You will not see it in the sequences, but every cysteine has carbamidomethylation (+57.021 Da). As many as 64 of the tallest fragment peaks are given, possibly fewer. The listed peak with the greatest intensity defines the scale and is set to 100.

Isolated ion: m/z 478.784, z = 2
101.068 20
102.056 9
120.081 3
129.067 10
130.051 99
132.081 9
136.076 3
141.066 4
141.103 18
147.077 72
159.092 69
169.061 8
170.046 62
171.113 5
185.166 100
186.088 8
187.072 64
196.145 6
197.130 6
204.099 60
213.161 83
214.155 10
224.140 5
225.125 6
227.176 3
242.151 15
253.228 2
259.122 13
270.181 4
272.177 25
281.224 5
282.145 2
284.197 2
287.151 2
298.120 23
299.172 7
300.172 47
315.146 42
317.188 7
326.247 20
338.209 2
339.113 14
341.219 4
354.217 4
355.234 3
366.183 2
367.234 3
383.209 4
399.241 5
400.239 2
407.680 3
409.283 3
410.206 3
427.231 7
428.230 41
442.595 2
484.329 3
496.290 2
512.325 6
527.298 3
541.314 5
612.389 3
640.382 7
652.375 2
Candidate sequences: {"LVLWQLGQ": "high, 99%"}
Mods: none; Chemical formula: C46H73N11O11; Theoretical neutral mass: 955.5491 Da; Matched intensity: 75%; Source protein: Elongation factor Ts (tsf, A0AA87TEG1); Location: 271-278; Measured neutral mass: 955.553 Da
Assigned peaks: 185.166 (a2) | 130.051 (y1-NH3) | 213.161 (b2) | 147.077 (y1) | 159.092 (Imm-W) | 187.072 (y2-NH3) | 204.099 (y2) | 300.172 (int LW) | 315.146 (int WQ) | 428.230 (int LWQ) | 272.177 (int LW-CO) | 326.247 (b3) | 242.151 (int QL) | 129.067 (y1-H2O) | 214.155 (int QL-CO) | 186.088 (y2-H2O) | 299.172 (y3-H2O) | 640.382 (b5) | 427.231 (y4-H2O) | 512.325 (b4) | 171.113 (int LG) | 541.314 (int LWQL) | 399.241 (int VLW) | 484.329 (a4) | 612.389 (a5) | 527.298 (int VLWQ) | 287.151 (int WQ-CO)

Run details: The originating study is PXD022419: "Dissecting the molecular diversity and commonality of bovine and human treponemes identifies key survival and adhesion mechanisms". Proteins were subjected to digestion with trypsin. The experiment used Q Exactive as its mass spectrometer.